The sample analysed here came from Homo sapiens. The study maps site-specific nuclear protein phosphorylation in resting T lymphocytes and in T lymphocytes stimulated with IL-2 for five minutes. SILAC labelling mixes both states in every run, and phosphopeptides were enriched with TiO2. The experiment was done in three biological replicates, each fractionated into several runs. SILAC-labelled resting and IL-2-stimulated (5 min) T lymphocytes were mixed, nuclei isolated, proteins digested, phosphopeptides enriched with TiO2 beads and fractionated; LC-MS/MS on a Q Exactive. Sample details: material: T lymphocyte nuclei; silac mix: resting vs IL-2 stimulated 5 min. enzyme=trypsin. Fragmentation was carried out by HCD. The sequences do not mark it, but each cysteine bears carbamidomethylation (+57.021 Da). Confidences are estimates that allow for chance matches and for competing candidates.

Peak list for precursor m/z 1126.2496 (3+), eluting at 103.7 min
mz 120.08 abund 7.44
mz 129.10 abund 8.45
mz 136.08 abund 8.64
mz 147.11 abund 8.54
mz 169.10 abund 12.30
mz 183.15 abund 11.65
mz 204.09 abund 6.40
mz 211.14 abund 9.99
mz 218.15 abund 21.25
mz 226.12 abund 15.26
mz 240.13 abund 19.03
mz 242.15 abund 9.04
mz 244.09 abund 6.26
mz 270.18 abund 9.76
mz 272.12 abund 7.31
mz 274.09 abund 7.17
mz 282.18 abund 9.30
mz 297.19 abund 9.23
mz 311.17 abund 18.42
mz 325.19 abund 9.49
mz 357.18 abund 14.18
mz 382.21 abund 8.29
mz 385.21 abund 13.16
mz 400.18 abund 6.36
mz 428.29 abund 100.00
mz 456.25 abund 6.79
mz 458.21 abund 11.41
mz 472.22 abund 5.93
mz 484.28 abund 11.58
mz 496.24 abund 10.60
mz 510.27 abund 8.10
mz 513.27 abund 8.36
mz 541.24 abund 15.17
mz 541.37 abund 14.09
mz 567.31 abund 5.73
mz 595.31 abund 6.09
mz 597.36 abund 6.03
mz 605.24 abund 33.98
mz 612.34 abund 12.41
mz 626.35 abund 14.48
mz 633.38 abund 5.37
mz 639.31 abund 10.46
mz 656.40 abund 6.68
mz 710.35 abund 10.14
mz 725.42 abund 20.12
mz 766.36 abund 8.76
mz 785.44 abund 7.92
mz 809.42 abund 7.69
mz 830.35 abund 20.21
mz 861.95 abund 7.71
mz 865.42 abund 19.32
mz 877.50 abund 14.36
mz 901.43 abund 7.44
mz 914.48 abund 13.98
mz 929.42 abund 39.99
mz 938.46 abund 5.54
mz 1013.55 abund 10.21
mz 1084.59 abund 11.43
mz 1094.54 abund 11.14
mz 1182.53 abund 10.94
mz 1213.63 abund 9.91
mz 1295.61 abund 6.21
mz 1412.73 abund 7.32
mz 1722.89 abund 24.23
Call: [Carbamyl]-IQDVGLVPMGGVMSGAVPAAAAQEAVEEDIPIAK
Certainty: strong
Modifications: carbamylation on the N-terminus
Formula: C146H242N38O49S2
Theoretical neutral mass: 3375.7054 Da
Share of listed intensity explained: 44%
Bonds covered: 13 of 33
Neutral mass: 3375.727 Da
Order not shown by the fragments: I1-D3, V4-V17, P18-A21, A22-Q23, P31-I32
Assigned peaks: 428.29 -> y4 | 1722.89 -> y17 | 218.15 -> y2 | 240.13 -> PAA internal | 311.17 -> PAAA internal | 541.37 -> y5 | 914.48 -> y8 | 385.21 -> DVGL internal | 1084.59 -> y10 | 1013.55 -> y9 | 1213.63 -> y11 | 270.18 -> VGL internal | 325.19 -> GAVP internal | 282.18 -> PIA internal | 147.11 -> y1 | 129.10 -> a1 | 382.21 -> PAAAA internal | 510.27 -> PAAAAQ internal | 785.44 -> y7 | 861.95 -> y17^2 | 1412.73 -> y13 | 272.12 -> DVG internal | 656.40 -> y6 | 400.18 -> b3